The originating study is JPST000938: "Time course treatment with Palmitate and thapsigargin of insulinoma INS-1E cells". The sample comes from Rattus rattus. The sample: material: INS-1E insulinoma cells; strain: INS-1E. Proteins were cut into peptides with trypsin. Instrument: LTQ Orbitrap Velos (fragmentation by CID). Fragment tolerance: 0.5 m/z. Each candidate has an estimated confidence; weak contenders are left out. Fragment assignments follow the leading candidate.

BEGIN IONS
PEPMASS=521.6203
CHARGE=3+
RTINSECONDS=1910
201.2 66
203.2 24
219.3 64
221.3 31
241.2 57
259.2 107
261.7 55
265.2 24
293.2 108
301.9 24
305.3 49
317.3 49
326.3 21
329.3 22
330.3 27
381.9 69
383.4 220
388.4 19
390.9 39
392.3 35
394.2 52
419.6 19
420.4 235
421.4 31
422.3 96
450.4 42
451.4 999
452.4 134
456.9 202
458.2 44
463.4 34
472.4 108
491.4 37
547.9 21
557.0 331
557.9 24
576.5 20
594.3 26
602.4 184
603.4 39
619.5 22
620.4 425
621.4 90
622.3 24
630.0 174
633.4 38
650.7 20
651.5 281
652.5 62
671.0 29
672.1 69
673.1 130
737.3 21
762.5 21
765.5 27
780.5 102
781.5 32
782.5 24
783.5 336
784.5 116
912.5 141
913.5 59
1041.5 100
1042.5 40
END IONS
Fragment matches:
mz,ion
261.7,y2++
326.3,y3++
383.4,b4-H2O++
390.9,y4++
420.4,b1
421.4,b1 iso1
451.4,y1
452.4,y1 iso1
456.9,b5++
472.4,y5++
491.4,a2
557.0,b7++
602.4,b3-H2O
603.4,b3-H2O iso1
620.4,b3
621.4,b3 iso1
633.4,y3-H2O
651.5,y3
652.5,y3 iso1
762.5,y4-H2O
765.5,b4-H2O
780.5,y4
781.5,y4 iso1
783.5,b4
784.5,b4 iso1
912.5,b5
913.5,b5 iso1
1041.5,b6
1042.5,b6 iso1
Best match: (+304.21)-DVTYEEAK(+304.21)
Chance of being right: 99%
Other possibilities: none found
Modified residues: an iTRAQ 8-plex tag on the N-terminus and an iTRAQ 8-plex tag on K8; Precursor error: -3.7 ppm; Explained intensity: 73%; Source protein: Ras-related protein Rab-14 (Rab14, P61107); Location: 133-140